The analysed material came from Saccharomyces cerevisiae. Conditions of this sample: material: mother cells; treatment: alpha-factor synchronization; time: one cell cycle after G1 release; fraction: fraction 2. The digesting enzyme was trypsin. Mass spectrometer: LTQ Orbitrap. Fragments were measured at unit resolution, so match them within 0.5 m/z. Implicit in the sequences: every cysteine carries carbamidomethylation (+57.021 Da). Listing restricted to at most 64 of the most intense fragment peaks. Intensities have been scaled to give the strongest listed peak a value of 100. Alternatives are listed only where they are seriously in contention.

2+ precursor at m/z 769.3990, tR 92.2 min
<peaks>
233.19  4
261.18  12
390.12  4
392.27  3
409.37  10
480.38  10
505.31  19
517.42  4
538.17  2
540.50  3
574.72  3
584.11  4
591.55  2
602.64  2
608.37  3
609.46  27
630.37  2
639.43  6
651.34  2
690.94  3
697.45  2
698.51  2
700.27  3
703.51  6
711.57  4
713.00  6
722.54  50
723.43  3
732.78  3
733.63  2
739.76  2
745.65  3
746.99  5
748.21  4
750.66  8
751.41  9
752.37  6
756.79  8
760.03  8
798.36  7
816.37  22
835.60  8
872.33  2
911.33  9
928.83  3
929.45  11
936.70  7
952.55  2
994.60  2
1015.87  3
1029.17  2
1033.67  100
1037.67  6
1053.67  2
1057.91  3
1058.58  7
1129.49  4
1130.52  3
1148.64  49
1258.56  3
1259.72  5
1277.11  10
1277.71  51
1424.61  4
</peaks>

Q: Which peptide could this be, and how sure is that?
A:
1. IFEDPTIIEAFSR (confidence 0.99)

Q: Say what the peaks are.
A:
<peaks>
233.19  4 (a2)
261.18  12 (b2)
390.12  4 (b3)
392.27  3 (y3-NH3)
409.37  10 (y3)
480.38  10 (y4)
505.31  19 (b4)
517.42  4 (y9(2+))
538.17  2 (?)
540.50  3 (?)
574.72  3 (?)
584.11  4 (?)
591.55  2 (?)
602.64  2 (?)
608.37  3 (?)
609.46  27 (y5)
630.37  2 (?)
639.43  6 (y11(2+))
651.34  2 (?)
690.94  3 (?)
697.45  2 (?)
698.51  2 (?)
700.27  3 (?)
703.51  6 (b6)
711.57  4 (?)
713.00  6 (y12(2+))
722.54  50 (y6)
723.43  3 (y6 M+1)
732.78  3 (?)
733.63  2 (?)
739.76  2 (?)
745.65  3 (?)
746.99  5 (?)
748.21  4 (?)
750.66  8 (?)
751.41  9 (?)
752.37  6 (?)
756.79  8 (?)
760.03  8 (?)
798.36  7 (b7-H2O)
816.37  22 (b7)
835.60  8 (y7)
872.33  2 (?)
911.33  9 (?)
928.83  3 (?)
929.45  11 (b8)
936.70  7 (y8)
952.55  2 (?)
994.60  2 (?)
1015.87  3 (?)
1029.17  2 (?)
1033.67  100 (y9)
1037.67  6 (?)
1053.67  2 (?)
1057.91  3 (?)
1058.58  7 (b9)
1129.49  4 (b10)
1130.52  3 (b10 M+1)
1148.64  49 (y10)
1258.56  3 (?)
1259.72  5 (?)
1277.11  10 (?)
1277.71  51 (y11)
1424.61  4 (?)
</peaks>